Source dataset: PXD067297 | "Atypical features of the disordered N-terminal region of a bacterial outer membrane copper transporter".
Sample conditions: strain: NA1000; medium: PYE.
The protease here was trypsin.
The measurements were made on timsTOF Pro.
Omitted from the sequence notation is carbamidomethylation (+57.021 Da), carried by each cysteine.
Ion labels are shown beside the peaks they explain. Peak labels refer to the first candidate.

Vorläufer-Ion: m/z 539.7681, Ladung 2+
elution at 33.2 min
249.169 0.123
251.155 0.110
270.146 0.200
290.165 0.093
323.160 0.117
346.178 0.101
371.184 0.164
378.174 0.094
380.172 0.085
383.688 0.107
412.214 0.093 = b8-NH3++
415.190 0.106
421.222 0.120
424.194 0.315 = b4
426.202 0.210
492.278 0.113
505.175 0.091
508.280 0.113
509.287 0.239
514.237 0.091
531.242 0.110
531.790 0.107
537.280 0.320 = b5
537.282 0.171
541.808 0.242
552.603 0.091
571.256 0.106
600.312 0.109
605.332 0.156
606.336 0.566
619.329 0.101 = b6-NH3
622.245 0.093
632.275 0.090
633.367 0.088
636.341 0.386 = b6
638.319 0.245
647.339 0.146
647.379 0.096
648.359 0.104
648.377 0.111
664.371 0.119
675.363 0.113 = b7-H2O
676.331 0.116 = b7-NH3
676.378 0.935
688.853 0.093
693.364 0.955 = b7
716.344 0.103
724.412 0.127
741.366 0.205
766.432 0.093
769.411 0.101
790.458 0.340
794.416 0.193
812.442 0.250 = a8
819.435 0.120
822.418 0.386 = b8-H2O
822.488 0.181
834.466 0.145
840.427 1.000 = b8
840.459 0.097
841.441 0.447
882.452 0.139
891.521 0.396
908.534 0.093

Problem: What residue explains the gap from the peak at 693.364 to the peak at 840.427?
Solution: The gap equals 147.063 and corresponds to phenylalanine (F), which has a residue mass of 147.068.

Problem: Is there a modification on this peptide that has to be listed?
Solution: No modification to report.

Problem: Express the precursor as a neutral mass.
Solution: The calculation (m/z − 1.00728) × 2 returns 1077.522 Da.

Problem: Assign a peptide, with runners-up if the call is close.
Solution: AHNTLVGFYG, 95%